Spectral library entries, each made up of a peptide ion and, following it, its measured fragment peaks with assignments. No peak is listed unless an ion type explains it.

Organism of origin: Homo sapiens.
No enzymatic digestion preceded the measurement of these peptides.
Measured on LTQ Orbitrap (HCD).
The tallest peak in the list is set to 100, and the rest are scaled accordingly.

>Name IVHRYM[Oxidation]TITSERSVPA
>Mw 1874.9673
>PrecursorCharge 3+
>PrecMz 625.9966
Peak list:
mz:110.07; abundance:11; id:Imm-H
mz:136.08; abundance:10; id:Imm-Y
mz:185.16; abundance:53; id:a_2
mz:187.11; abundance:82; id:y_2
mz:213.16; abundance:14; id:b_2
mz:350.22; abundance:6; id:b_3
mz:408.71; abundance:8; id:b_6²⁺
mz:450.23; abundance:13; id:b_7-H2O²⁺
mz:459.23; abundance:13; id:b_7²⁺
mz:529.31; abundance:6; id:y_5
mz:555.28; abundance:9; id:y_14³⁺
mz:555.61; abundance:10; id:y_14³⁺ M+1
mz:731.88; abundance:8; id:y_13-CH4SO²⁺
mz:745.38; abundance:27; id:y_7
mz:763.88; abundance:13; id:y_13²⁺
mz:764.39; abundance:14; id:y_13²⁺ M+1
mz:795.91; abundance:15; id:b_13²⁺
mz:800.41; abundance:50; id:y_14-CH4SO²⁺
mz:823.41; abundance:6; id:y_14-H2O²⁺
mz:823.91; abundance:9; id:y_14-H2O²⁺ M+1
mz:832.41; abundance:100; id:y_14²⁺
mz:845.44; abundance:28; id:b_14²⁺
mz:846.43; abundance:97; id:y_8
mz:849.95; abundance:13; id:y_15-CH4SO²⁺
mz:881.95; abundance:18; id:y_15²⁺
mz:959.51; abundance:10; id:y_9
mz:1060.56; abundance:9; id:y_10
//
How sure: firm

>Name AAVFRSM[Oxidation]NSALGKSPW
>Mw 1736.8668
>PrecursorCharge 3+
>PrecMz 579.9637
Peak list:
mz:115.09; abundance:31; id:a_2
mz:120.08; abundance:26; id:Imm-F
mz:143.08; abundance:27; id:b_2
mz:157.10; abundance:7; id:int. SP-CO
mz:159.08; abundance:7; id:int. SA
mz:171.11; abundance:6; id:int. AV
mz:185.09; abundance:12; id:int. SP
mz:186.12; abundance:14; id:int. GK
mz:205.10; abundance:7; id:y_1
mz:242.15; abundance:13; id:b_3
mz:299.21; abundance:8; id:int. LGK
mz:302.15; abundance:100; id:y_2
mz:386.24; abundance:16; id:int. LGKS
mz:389.18; abundance:37; id:y_3
mz:481.73; abundance:7; id:b_9-H2O²⁺
mz:490.73; abundance:7; id:b_9²⁺
mz:545.32; abundance:8; id:b_5
mz:574.30; abundance:43; id:y_5
mz:675.33; abundance:6; id:y_12²⁺
mz:687.38; abundance:28; id:y_6
mz:716.87; abundance:6; id:y_13-CH4SO²⁺
mz:748.86; abundance:16; id:y_13²⁺
mz:749.37; abundance:18; id:y_13²⁺ M+1
mz:758.41; abundance:15; id:y_7
mz:779.38; abundance:9; id:b_7
mz:798.40; abundance:12; id:y_14²⁺
mz:893.43; abundance:7; id:b_8
mz:1051.49; abundance:15; id:b_10
//
How sure: firm